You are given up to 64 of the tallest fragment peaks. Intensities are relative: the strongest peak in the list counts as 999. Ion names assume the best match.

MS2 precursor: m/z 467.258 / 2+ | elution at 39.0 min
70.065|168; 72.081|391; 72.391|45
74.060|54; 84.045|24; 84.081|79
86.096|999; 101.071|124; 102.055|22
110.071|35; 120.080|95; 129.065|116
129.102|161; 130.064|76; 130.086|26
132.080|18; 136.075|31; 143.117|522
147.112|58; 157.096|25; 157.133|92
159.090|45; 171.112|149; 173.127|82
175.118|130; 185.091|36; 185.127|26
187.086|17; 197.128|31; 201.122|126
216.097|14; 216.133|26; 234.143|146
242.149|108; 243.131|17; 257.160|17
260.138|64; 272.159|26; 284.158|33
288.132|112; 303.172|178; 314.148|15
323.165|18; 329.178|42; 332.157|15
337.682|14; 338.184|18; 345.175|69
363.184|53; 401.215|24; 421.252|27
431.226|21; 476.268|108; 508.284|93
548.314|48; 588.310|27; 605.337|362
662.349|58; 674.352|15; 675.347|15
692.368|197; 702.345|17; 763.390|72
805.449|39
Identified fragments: 70.065 -> P immonium, 72.081 -> V immonium, 86.096 -> L/I immonium, 101.071 -> a2, 120.080 -> F immonium, 129.065 -> b2, 157.096 -> int(SP-CO), 157.133 -> int(AL-CO), 173.127 -> int(LS-CO), 175.118 -> y1, 185.091 -> int(SP), 185.127 -> int(AL), 201.122 -> int(LS), 242.149 -> b3, 257.160 -> y2-NH3, 303.172 -> y5^2, 314.148 -> int(PSF-H2O), 329.178 -> b4, 332.157 -> int(PSF), 337.682 -> y6-H2O^2, 421.252 -> y3, 431.226 -> int(PSFV), 508.284 -> y4, 588.310 -> y5-NH3, 605.337 -> y5, 674.352 -> y6-H2O, 675.347 -> y6-NH3, 692.368 -> y6, 805.449 -> y7
Likeliest peptide: GALSPSFVR
Estimated confidence: 0.99
PTMs: none
Matched intensity: 61%
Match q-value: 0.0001
Organism: Nitrospira moscoviensis
Observed mass: 932.501 Da
Order not shown by the fragments: G1-A2, F7-V8
Likely also present: AVTWLESK, charge 2, m/z 467.25; its peaks: 147.112 -> y1, 171.112 -> b2, 234.143 -> y2, 272.159 -> b3, 363.184 -> y3, 476.268 -> y4, 662.349 -> y5, 763.390 -> y6

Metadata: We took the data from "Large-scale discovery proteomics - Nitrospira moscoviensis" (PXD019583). Source species: Nitrospira moscoviensis. Sample details: run type: fraction series; strain: M-1; genome: NZ_CP011801.1; material: cells; medium: NOB mineral salts medium with nitrite; setting: membrane bioreactor, steady state; extract: soluble protein fraction, high pH reversed-phase fractionated; fraction: high pH fraction 4. enzyme=trypsin. These spectra were measured on Q Exactive.